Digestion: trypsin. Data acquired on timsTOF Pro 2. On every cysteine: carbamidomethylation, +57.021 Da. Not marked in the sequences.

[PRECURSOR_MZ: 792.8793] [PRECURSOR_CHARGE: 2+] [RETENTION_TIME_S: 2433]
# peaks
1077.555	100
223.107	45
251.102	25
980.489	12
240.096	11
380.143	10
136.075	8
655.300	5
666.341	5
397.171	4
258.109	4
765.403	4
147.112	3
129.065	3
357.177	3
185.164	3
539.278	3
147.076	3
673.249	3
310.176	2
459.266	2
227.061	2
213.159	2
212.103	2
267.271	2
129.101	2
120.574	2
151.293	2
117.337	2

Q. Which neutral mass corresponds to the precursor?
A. Applying (m/z − 1.00728) × 2 yields 1583.744 Da.

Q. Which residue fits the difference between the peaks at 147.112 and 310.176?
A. The residue matching the gap of 163.064 is tyrosine (Y), residue mass 163.063.

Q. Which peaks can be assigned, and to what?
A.
| m/z | ion |
|---|---|
| 147.11 | y1 |
| 310.18 | y2 |
| 666.34 | y5 |
| 765.40 | y6 |
| 980.49 | y8 |
| 1077.56 | y9 |
| 539.28 | y9++ |
| 251.10 | b2 |
| 380.14 | b3 |
| 129.10 | y1-H2O |
| 223.11 | a2 |
| 212.10 | internal PN |
| 357.18 | internal NEL |
| 655.30 | internal PNTVNE |
| 136.08 | imm Y |

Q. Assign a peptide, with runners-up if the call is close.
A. {"SYEQPNTVNELYK": "99%"}

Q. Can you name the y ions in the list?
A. y1, y2, y5, y6, y8 and y9.

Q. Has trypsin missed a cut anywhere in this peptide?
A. It has none.

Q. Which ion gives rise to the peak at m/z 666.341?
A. The peak at m/z 666.341 belongs to y5, i.e. the last 5 residues (NELYK), charge 1+.

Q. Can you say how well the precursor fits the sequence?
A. By calculation the m/z is 792.8807, which means an error of -1.7 ppm.